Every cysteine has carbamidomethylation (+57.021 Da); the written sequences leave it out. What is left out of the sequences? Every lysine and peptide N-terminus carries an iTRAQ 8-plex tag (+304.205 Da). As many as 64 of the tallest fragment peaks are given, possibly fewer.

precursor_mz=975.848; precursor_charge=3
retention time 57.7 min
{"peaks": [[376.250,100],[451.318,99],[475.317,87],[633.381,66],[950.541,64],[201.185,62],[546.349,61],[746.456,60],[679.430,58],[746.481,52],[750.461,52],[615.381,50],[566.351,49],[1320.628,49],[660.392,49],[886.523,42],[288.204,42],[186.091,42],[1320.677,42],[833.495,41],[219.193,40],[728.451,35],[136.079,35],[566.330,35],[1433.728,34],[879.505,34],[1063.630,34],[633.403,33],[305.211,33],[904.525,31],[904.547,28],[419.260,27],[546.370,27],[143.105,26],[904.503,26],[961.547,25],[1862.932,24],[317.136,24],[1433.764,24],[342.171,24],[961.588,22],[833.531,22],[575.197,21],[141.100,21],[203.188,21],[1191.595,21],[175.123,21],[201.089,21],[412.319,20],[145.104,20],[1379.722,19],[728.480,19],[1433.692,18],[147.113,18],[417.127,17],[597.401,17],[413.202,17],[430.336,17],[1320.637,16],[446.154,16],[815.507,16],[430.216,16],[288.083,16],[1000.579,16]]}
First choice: AVASISAGN[Deamidated]DELIGQMIAEAIDK
Confidence in the match: 95%
Other contenders: none found
Modified residues: deamidation on N9 | Chemical formula: C112[13C]14H213N31[15N]2O43S | Share of listed intensity explained: 53% | Cleavages seen: 18 of 22 | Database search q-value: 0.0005
Labelled peaks:
451.32	y1
566.35	y2
679.43	y3
750.46	y4
879.51	y5
950.54	y6
1063.63	y7
376.25	b1
475.32	b2
546.35	b3
633.38	b4
746.48	b5
833.50	b6
904.55	b7
961.55	b8
1191.60	b10
1320.68	b11
1433.73	b12
1862.93	b16
615.38	b4-H2O
728.45	b5-H2O
815.51	b6-H2O
886.52	b7-H2O
288.08	int GN[Deamidated]D
417.13	int GN[Deamidated]DE
305.21	tag ion

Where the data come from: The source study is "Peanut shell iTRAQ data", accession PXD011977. The sample was obtained from Arachis hypogaea. The sample: run type: fraction series; material: shell; extract: high-pH reversed-phase peptide fraction; itraq channels: mixed treatment conditions. Enzyme used for proteolysis: trypsin. Acquired on TripleTOF 5600.